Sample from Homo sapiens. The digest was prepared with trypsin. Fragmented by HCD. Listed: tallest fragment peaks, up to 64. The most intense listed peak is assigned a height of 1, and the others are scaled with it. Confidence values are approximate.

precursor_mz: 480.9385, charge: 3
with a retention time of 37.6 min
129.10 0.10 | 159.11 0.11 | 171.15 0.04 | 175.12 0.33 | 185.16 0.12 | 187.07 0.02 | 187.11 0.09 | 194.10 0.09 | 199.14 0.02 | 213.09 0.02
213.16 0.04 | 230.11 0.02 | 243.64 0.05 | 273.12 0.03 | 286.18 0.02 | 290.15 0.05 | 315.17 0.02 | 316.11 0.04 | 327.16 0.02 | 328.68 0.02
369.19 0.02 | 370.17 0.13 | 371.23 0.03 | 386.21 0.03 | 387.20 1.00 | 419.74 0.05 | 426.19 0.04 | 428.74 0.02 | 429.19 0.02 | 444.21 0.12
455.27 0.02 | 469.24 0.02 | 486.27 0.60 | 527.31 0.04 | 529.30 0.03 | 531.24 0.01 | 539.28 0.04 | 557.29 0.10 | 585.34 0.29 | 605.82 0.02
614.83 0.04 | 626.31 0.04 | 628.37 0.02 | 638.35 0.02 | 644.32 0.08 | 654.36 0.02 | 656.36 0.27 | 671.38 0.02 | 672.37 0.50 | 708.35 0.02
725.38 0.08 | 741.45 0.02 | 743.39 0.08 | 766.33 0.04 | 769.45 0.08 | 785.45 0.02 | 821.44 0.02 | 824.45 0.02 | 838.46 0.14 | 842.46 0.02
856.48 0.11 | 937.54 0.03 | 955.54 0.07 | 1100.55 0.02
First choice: VIKGEEISVVPN(deam)R
Reliability: very strong
Modified residues: deamidation on N12; Elemental formula: C63H109N17O21; Share of listed intensity explained: 84%; Protein: Interleukin-36 receptor antagonist protein (IL36RN, Q9UBH0); Protein positions: 36-48
Peak labels:
129.10 0.10 [unassigned] | 159.11 0.11 [internal-SV-CO] | 171.15 0.04 [internal-VV-CO] | 175.12 0.33 [y1] | 185.16 0.12 [a2] | 187.07 0.02 [internal-GE] | 187.11 0.09 [internal-SV] | 194.10 0.09 [y3 2+] | 199.14 0.02 [internal-VV] | 213.09 0.02 [internal-PN(deam)]
213.16 0.04 [b2] | 230.11 0.02 [unassigned] | 243.64 0.05 [y4 2+] | 273.12 0.03 [y2-NH3] | 286.18 0.02 [internal-SVV] | 290.15 0.05 [y2] | 315.17 0.02 [internal-KGE] | 316.11 0.04 [internal-GEE] | 327.16 0.02 [unassigned] | 328.68 0.02 [b6 2+]
369.19 0.02 [y3-H2O] | 370.17 0.13 [y3-NH3] | 371.23 0.03 [unassigned] | 386.21 0.03 [unassigned] | 387.20 1.00 [y3] | 419.74 0.05 [b8-H2O 2+] | 426.19 0.04 [unassigned] | 428.74 0.02 [b8 2+] | 429.19 0.02 [unassigned] | 444.21 0.12 [internal-KGEE]
455.27 0.02 [unassigned] | 469.24 0.02 [y4-NH3] | 486.27 0.60 [y4] | 527.31 0.04 [b5] | 529.30 0.03 [unassigned] | 531.24 0.01 [unassigned] | 539.28 0.04 [unassigned] | 557.29 0.10 [unassigned] | 585.34 0.29 [y5] | 605.82 0.02 [y11-H2O 2+]
614.83 0.04 [y11 2+] | 626.31 0.04 [unassigned] | 628.37 0.02 [a6] | 638.35 0.02 [b6-H2O] | 644.32 0.08 [unassigned] | 654.36 0.02 [y6-H2O] | 656.36 0.27 [b6] | 671.38 0.02 [unassigned] | 672.37 0.50 [y6] | 708.35 0.02 [unassigned]
725.38 0.08 [unassigned] | 741.45 0.02 [a7] | 743.39 0.08 [unassigned] | 766.33 0.04 [unassigned] | 769.45 0.08 [b7] | 785.45 0.02 [y7] | 821.44 0.02 [unassigned] | 824.45 0.02 [unassigned] | 838.46 0.14 [b8-H2O] | 842.46 0.02 [unassigned]
856.48 0.11 [b8] | 937.54 0.03 [unassigned] | 955.54 0.07 [b9] | 1100.55 0.02 [y10]